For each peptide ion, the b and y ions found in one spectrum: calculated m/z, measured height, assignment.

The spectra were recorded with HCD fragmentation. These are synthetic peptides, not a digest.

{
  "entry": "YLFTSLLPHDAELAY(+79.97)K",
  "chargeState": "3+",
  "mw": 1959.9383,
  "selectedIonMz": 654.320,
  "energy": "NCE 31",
  "mz": [147.11,277.15,390.14,424.22,461.18,513.72,562.24,574.26,618.79,718.84,769.37,774.34,842.90,889.37,1026.43,1123.48,1236.57],
  "intensity": [11,46,12,4,9,14,58,3,15,22,28,11,34,13,12,100,5],
  "ann": ["y1","b2","y2","b3","y3","y8++","y9++","y4","y10++","y12++","y13++","y6","y14++","y7","y8","y9","y10"]
}

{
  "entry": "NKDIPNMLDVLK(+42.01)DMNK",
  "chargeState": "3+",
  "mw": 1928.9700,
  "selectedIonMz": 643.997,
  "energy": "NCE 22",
  "mz": [407.20,463.74,471.26,507.22,521.26,570.79,627.33,677.33,682.35,712.38,730.37,790.41,813.39,844.42,889.48,1004.51,1041.50,1140.57],
  "intensity": [41,18,58,24,36,40,12,51,21,14,20,77,39,14,11,100,38,16],
  "ann": ["b7++","b8++","b4","y4","b9++","b10++","b11++","y5","b6","b12++","y12++","y6","b7","y14++","y7","y8","b9","b10"]
}

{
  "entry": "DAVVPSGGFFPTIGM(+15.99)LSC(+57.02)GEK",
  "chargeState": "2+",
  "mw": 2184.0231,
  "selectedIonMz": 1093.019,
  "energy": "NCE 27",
  "mz": [147.11,187.07,286.14,333.18,385.21,482.26,493.21,580.24,604.79,683.34,693.32,808.88,830.40,840.36,897.38,900.92,950.45,977.47,1010.46,1111.51,1175.57,1208.56,1355.63,1502.70,1559.72,1616.74,1703.78,1800.83],
  "intensity": [2,13,100,3,22,2,3,5,1,2,4,1,4,1,17,84,16,7,3,2,1,38,10,2,2,2,3,31],
  "ann": ["y1","b2","b3","y3","b4","b5","y4","y5","y11++","b8","y6","y15++","b9","y7","y8","y17++","y18++","b10","y9","y10","b12","y11","y12","y13","y14","y15","y16","y17"]
}

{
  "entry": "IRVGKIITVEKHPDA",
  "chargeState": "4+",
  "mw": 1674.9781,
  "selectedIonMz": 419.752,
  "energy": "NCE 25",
  "mz": [205.08,270.19,277.69,284.15,294.54,302.13,334.23,348.67,369.26,374.88,390.78,398.20,426.28,439.19,441.30,448.73,458.96,490.83,491.31,505.27,521.64,529.65,554.38,561.81,567.29,619.40,667.46,696.33,795.40,896.45],
  "intensity": [10,10,13,5,3,100,33,5,3,13,28,5,15,10,49,33,79,13,10,41,5,38,51,18,15,10,13,21,8,5],
  "ann": ["y2","b2","b5++","y5++","b8+++","y3","b6++","y6++","b3","y10+++","b7++","y7++","b4","y4","b8++","y8++","b12+++","b9++","b13+++","y9++","y14+++","b14+++","b5","y10++","y5","b11++","b6","y6","y7","y8"]
}

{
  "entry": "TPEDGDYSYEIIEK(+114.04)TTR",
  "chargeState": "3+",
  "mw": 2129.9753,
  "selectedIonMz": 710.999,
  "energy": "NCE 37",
  "mz": [175.12,199.11,276.17,310.18,328.15,374.70,377.21,431.24,443.18,500.20,615.23,619.35,748.39,778.29,861.48,865.32,974.56,1028.38,1103.61,1157.43,1266.67,1353.70],
  "intensity": [22,15,10,1,5,1,21,3,7,2,23,50,98,7,100,13,39,5,21,8,6,4],
  "ann": ["y1","b2","y2","y4++","b3","y5++","y3","y6++","b4","b5","b6","y4","y5","b7","y6","b8","y7","b9","y8","b10","y9","y10"]
}

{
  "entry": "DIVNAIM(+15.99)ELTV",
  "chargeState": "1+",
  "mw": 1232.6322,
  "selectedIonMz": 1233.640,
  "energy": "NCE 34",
  "mz": [219.13,229.12,328.19,442.23,513.27,608.30,626.35,773.39,902.43,1015.51],
  "intensity": [2,21,13,20,100,4,22,9,16,3],
  "ann": ["y2","b2","b3","b4","b5","y5","b6","b7","b8","b9"]
}

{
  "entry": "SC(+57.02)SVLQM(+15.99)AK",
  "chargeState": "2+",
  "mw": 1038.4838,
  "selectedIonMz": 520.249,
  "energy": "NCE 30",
  "mz": [147.11,218.15,248.07,303.67,335.10,365.19,434.17,476.73,493.24,547.25,606.33,705.40,792.43],
  "intensity": [6,4,47,3,14,14,3,8,21,2,56,26,100],
  "ann": ["y1","y2","b2","y5++","b3","y3","b4","y8++","y4","b5","y5","y6","y7"]
}

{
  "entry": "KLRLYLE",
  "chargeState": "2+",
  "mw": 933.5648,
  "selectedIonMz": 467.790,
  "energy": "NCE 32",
  "mz": [148.06,242.19,256.19,261.14,337.72,394.26,398.29,511.37,674.43,693.39,787.52,806.48],
  "intensity": [86,4,4,40,43,47,14,18,100,44,45,100],
  "ann": ["y1","b2","b4++","y2","b5++","b6++","b3","b4","b5","y5","b6","y6"]
}

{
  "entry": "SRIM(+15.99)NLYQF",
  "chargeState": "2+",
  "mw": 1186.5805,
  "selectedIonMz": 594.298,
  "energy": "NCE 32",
  "mz": [166.09,244.14,294.14,309.66,357.22,366.20,447.73,457.21,504.26,618.30,731.39,894.45,1022.51],
  "intensity": [29,3,15,13,2,17,2,2,11,65,100,92,22],
  "ann": ["y1","b2","y2","b5++","b3","b6++","b7++","y3","b4","b5","b6","b7","b8"]
}

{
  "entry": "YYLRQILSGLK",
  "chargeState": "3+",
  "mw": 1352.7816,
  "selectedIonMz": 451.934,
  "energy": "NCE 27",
  "mz": [147.11,260.20,298.66,317.22,327.13,362.69,404.25,419.23,457.79,514.33,517.33,595.87,630.42,724.38,758.48,837.46,1094.60],
  "intensity": [8,2,1,3,5,3,15,1,7,100,13,85,2,6,1,5,1],
  "ann": ["y1","y2","b4++","y3","b2","b5++","y4","b6++","y8++","y9++","y5","y10++","y6","b5","y7","b6","b9"]
}

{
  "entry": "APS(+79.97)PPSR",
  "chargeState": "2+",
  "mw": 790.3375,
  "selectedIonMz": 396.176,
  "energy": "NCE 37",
  "mz": [169.10,175.12,228.63,262.15,359.20,360.66,456.26],
  "intensity": [16,48,20,9,98,6,100],
  "ann": ["b2","y1","y4++","y2","y3","y6++","y4"]
}

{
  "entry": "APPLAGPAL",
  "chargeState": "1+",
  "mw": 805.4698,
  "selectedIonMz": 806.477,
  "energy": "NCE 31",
  "mz": [169.10,266.15,300.19,357.21,379.23,450.27,507.29,638.39,675.38,735.44],
  "intensity": [66,45,33,31,68,59,78,100,25,48],
  "ann": ["b2","b3","y3","y4","b4","b5","b6","y7","b8","y8"]
}

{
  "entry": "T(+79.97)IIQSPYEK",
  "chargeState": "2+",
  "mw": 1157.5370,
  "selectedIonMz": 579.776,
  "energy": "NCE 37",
  "mz": [147.11,276.16,295.11,432.73,439.22,536.27,623.30,751.36,864.45,977.53],
  "intensity": [17,21,3,2,14,100,88,54,84,26],
  "ann": ["y1","y2","b2","y7++","y3","y4","y5","y6","y7","y8"]
}

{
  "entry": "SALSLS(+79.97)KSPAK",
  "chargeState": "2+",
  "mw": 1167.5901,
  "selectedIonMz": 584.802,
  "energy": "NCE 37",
  "mz": [147.11,159.08,218.15,272.16,315.20,359.19,402.23,530.33,897.44],
  "intensity": [86,100,24,37,84,15,52,15,20],
  "ann": ["y1","b2","y2","b3","y3","b4","y4","y5","y8"]
}